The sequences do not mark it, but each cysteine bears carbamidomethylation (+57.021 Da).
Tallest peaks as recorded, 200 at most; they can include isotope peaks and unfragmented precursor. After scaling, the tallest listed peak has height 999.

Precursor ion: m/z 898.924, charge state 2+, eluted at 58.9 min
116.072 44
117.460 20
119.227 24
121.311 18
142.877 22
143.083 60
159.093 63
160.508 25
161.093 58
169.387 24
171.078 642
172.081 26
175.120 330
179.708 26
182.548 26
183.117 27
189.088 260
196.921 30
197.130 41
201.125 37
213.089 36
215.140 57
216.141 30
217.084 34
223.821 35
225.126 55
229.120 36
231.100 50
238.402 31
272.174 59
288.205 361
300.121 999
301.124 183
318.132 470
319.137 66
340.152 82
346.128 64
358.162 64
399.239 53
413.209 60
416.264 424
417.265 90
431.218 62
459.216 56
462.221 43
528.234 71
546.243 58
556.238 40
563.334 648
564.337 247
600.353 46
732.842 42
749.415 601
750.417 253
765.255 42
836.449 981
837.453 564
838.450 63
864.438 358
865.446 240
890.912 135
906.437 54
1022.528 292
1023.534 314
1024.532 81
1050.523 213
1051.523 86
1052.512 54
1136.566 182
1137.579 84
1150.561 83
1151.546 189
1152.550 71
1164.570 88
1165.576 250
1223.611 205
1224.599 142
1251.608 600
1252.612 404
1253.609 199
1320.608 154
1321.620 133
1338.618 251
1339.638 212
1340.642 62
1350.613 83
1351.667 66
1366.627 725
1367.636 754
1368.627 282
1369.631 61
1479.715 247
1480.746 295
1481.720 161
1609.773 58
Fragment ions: 175.120 [y1 +R], 288.205 [y2 +L], 416.264 [y3 +Q], 563.334 [y4 +F], 749.415 [y5 +W], 864.438 [y6 +N[Deamidated]], 1050.523 [y7 +W], 1164.570 [y8 +N], 1251.608 [y9 +S], 1366.627 [y10 +D], 1479.715 [y11 +L], 189.088 [b2 +ST], 318.132 [b3 +E], 431.218 [b4 +L], 546.243 [b5 +D], 399.239 [y3-NH3], 171.078 [b2-H2O], 300.121 [b3-H2O], 413.209 [b4-H2O], 528.234 [b5-H2O], 161.093 [a2], 201.125 [LD-CO internal], 213.089 [TE-H2O internal], 229.120 [LD internal], 231.100 [TE internal], 340.152 [ELD-H2O internal], 358.162 [ELD internal], 159.093 [W immonium], 172.081 [b2-H2O 13C], 301.124 [b3-H2O 13C], 319.137 [b3 13C], 417.265 [y3 13C], 564.337 [y4 13C], 750.417 [y5 13C], 865.446 [y6 13C], 1051.523 [y7 13C], 1252.612 [y9 13C], 1253.609 [y9 13C2], 1367.636 [y10 13C]
Possible sequences:
* STELDSNWN[Deamidated]WFQLR 0.99
Formula: C81H113N21O26
Cleavages seen: 12 of 13
Taxon: Homo sapiens
Order taken from the database: S1-T2

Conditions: organism=Homo sapiens. Enzyme: trypsin. MS2 fragmentation method: HCD.